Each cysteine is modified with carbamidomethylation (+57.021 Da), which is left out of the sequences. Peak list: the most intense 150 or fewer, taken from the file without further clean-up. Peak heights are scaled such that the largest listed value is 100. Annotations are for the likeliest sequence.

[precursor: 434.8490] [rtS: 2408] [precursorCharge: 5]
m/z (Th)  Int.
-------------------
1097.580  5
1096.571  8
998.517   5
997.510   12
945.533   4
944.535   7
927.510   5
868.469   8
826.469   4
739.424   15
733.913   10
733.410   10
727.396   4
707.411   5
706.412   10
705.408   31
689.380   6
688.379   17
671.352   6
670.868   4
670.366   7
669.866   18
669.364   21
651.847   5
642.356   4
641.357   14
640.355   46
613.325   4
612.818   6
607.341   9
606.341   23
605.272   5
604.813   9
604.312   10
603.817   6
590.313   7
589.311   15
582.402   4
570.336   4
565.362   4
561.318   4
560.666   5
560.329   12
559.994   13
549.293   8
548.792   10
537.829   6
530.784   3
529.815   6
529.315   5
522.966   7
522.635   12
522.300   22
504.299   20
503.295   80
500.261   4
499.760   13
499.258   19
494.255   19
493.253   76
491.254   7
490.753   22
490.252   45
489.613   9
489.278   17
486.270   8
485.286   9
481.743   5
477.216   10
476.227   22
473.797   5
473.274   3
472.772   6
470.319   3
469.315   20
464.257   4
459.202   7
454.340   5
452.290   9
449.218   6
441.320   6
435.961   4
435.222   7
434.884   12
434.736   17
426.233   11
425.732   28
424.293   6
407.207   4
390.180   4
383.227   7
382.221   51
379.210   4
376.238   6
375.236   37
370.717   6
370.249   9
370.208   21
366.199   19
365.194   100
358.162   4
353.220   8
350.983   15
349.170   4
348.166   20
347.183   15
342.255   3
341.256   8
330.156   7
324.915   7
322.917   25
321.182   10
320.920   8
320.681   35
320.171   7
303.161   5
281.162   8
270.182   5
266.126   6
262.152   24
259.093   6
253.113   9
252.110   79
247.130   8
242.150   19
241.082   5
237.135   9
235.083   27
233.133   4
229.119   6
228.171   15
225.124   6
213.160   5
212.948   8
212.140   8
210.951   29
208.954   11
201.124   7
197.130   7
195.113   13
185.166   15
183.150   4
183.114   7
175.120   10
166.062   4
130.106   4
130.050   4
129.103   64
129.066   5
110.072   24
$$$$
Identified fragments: 110.07: imm H; 175.12: y1; 183.11: internal LS-H2O; 185.17: internal LV-CO; 201.12: internal LS; 213.16: internal LV; 228.17: internal VK; 229.12: internal VE; 235.08: b2-NH3; 237.14: internal VH; 241.08: internal EE-H2O; 242.15: internal IQ; 247.13: b4++; 252.11: b2; 253.11: b2 M+1; 259.09: internal EE; 262.15: y2; 266.13: internal HQ; 320.68: y5++; 321.18: y5++ M+1; 341.26: internal LVK; 347.18: b3-H2O; 348.17: b3-NH3; 349.17: b3-NH3 M+1; 358.16: internal VEE; 365.19: b3; 366.20: b3 M+1; 370.25: internal KLQ; 375.24: y3; 376.24: y3 M+1; 379.21: internal HIQ; 425.73: y7-H2O++; 426.23: y7-H2O++ M+1; 454.34: internal LVKL; 469.32: internal QLVK; 470.32: internal QLVK M+1; 473.80: b8++; 476.23: b4-NH3; 485.29: y4-H2O; 486.27: y4-NH3; 489.28: y12+++; 489.61: y12+++ M+1; 490.25: y8-H2O++; 490.75: y8-H2O++ M+1; 491.25: y8-H2O++ M+2; 493.25: b4; 494.26: b4 M+1; 499.26: y8++; 499.76: y8++ M+1; 500.26: y8++ M+2; 503.30: y4; 504.30: y4 M+1; 522.30: y13+++; 522.64: y13+++ M+1; 522.97: y13+++ M+2; 529.32: b9-NH3++; 529.82: b9-NH3++ M+1; 537.83: b9++; 548.79: y9++; 549.29: y9++ M+1; 559.99: y14+++; 560.33: y14+++ M+1; 560.67: y14+++ M+2; 589.31: b5-NH3; 590.31: b5-NH3 M+1; 603.82: y10-H2O++; 604.31: y10-NH3++; 604.81: y10-NH3++ M+1; 606.34: b5; 607.34: b5 M+1; 612.82: y10++; 613.33: y10++ M+1; 640.36: y5; 641.36: y5 M+1; 642.36: y5 M+2; 669.36: y11++; 669.87: y11++ M+1; 670.37: y11++ M+2; 670.87: y11++ M+3; 688.38: b6-NH3; 689.38: b6-NH3 M+1; 705.41: b6; 706.41: b6 M+1; 707.41: b6 M+2; 733.41: y12++; 733.91: y12++ M+1; 739.42: y6; 868.47: y7; 997.51: y8; 998.52: y8 M+1; 1096.57: y9; 1097.58: y9 M+1
Possible identities:
  NHIQLVKLQVEEVHQLSR [near certain]
PTMs: none
Elemental formula: C95H160N30O28
Calculated monoisotopic mass: 2169.2018 Da
Mass error: +3.1 ppm
Share of listed intensity explained: 73%
Backbone bonds with an ion: 16 of 17
Source protein: Diablo IAP-binding mitochondrial protein (DIABLO, Q9NR28)
Residues: 185-202
Protein's organism: Homo sapiens
Observed mass: 2169.209 Da
Order taken from the database: N1-H2

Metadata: Organism(s): Homo sapiens. The protease here was trypsin. Fragmentation: HCD.